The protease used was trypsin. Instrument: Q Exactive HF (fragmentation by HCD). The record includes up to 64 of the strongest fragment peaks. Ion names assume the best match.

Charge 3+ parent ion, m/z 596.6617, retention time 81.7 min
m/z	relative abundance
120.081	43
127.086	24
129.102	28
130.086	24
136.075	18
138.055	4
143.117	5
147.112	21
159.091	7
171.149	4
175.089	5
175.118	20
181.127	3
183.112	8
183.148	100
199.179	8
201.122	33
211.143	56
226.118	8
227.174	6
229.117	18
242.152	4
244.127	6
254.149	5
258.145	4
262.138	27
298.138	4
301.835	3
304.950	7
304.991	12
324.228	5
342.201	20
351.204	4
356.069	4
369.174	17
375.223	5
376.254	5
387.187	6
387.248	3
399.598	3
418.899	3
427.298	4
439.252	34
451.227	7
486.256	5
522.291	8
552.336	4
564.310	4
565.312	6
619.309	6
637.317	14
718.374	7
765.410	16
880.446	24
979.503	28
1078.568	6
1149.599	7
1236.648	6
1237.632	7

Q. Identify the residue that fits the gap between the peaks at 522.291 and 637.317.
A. The spacing comes out at 115.026. That corresponds to aspartate (D), residue mass 115.027.

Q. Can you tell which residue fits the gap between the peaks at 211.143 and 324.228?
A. gap=113.085; residue=leucine or isoleucine (L/I); residue mass=113.084

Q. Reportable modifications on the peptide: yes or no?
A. No modifications to list.

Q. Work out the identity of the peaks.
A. y1 +K 147.11, y2 +D 262.14, y3 +L 375.22, y4 +F 522.29, y5 +D 637.32, y6 +K 765.41, y7 +D 880.45, y8 +V 979.50, y9 +V 1078.57, y10 +A 1149.60, y11 +S 1236.65, y15^3 564.31, b2 +PL 211.14, b3 +L 324.23, b4 +D 439.25, b5 +I 552.34, y1-H2O 129.10, y1-NH3 130.09, y2-H2O 244.13, y5-H2O 619.31, a2 183.15, int IS-H2O 183.11, int LL-CO 199.18, int IS 201.12, int LL 227.17, int LD 229.12, int SAV 258.15, int LLD 342.20, int DISA 387.19, Imm-F 120.08

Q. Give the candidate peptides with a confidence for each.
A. PLLDISAVVDKDFLDK
Estimated probability: 0.99